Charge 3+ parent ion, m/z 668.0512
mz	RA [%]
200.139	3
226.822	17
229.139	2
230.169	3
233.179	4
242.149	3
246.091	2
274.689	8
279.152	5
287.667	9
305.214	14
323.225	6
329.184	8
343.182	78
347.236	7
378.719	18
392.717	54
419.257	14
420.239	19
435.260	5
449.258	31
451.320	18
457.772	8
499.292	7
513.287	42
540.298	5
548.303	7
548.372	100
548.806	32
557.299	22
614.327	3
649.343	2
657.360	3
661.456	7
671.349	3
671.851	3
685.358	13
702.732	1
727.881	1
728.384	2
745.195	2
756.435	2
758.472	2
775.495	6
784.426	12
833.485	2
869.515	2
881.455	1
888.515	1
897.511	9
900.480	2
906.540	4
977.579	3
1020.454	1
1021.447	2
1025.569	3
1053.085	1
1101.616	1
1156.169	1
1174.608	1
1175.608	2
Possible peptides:
#1 [TMTpro]-N[Deamidated]HQVLQAMNLPK[TMTpro] | high
Modifications: a TMTpro tag on the N-terminus, deamidation on N1 and a TMTpro tag on K12 | Molecular formula: C76[13C]14H150N20[15N]4O24S | Calculated monoisotopic mass: 2001.1327 Da | Residues whose order the peaks leave open: none
Ions assigned: 548.372 (y2), 343.182 (b3^2), 392.717 (b4^2), 513.287 (b6^2), 548.806 (b7^2), 449.258 (b5^2), 557.299 (b2), 420.239 (b1), 451.320 (y1), 305.214 (cleaved tag), 685.358 (b3), 784.426 (b4), 897.511 (b5), 274.689 (y2^2), 661.456 (y3), 775.495 (y4), 540.298 (b7-NH3^2), 279.152 (b2^2), 906.540 (y5), 671.851 (b9^2 M+1), 671.349 (b9^2), 977.579 (y6), 242.149 (internal LQ), 614.327 (b8^2), 1025.569 (b6), 657.360 (a3), 246.091 (internal MN), 869.515 (a5), 756.435 (a4), 758.472 (y4-NH3)

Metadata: Enzyme used for proteolysis: trypsin. Acquisition instrument: Orbitrap Fusion Lumos.